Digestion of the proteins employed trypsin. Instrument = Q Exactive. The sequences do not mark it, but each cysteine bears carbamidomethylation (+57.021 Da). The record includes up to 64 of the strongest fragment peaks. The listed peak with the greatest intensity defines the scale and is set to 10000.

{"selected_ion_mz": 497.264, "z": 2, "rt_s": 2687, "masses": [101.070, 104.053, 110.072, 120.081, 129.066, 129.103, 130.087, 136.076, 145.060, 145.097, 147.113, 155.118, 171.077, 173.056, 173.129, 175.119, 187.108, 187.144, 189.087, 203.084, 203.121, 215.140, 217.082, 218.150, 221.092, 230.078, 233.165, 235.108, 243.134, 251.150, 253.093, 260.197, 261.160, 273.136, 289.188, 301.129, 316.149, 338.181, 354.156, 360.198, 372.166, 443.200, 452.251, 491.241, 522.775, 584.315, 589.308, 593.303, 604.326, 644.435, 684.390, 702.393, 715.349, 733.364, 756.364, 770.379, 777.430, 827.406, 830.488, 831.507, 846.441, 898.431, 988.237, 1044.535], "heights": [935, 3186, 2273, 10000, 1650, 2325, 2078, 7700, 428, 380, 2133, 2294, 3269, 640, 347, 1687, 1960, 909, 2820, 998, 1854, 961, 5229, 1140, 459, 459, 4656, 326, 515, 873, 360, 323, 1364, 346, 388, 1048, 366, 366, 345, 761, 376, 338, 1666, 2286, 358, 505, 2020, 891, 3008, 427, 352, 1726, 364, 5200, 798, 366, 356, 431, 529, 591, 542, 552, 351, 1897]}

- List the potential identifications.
  FLEIMANR [confident, 99%]

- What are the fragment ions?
  120.081 = immonium F, 733.364 = y6+, 233.165 = a2+, 104.053 = immonium M, 604.326 = y5+, 491.241 = y4+, 175.119 = y1+, 261.160 = b2+, 360.198 = y3+
Apparently also in the isolation window: TDVMGDGLLHYAAK (3+, m/z 497.58): 147.113 = y1+, 217.082 = b2+, 218.150 = y2+, 289.188 = y3+, 316.149 = b3+, 452.251 = y4+, 589.308 = y5+, 702.393 = y6+